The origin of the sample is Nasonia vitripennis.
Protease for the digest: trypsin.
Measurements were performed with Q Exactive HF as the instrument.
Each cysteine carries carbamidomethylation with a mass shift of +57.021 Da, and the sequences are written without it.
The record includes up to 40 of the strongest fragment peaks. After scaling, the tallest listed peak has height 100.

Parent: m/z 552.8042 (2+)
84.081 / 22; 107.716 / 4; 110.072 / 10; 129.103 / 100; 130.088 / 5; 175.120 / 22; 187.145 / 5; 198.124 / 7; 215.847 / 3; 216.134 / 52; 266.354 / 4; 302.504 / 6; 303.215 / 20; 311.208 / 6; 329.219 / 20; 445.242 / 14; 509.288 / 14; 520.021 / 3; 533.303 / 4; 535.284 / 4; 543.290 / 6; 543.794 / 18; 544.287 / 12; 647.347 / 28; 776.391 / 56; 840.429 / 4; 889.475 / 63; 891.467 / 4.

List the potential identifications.
SKIENTEKR, probability 99%

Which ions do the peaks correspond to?
175.120 -> y1 +R, 303.215 -> y2 +K, 533.303 -> y4 +TE, 647.347 -> y5 +N, 776.391 -> y6 +E, 889.475 -> y7 +I, 445.242 -> y7(2+), 509.288 -> y8(2+) +K, 216.134 -> b2 +SK, 329.219 -> b3 +I, 198.124 -> b2-18, 311.208 -> b3-18, 543.794 -> precursor-18(2+), 544.287 -> precursor-17(2+), 84.081 -> imm. K-17

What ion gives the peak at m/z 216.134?
The peak at m/z 216.134 comes from b2, that is, the first 2 residues (SK), charge 1+.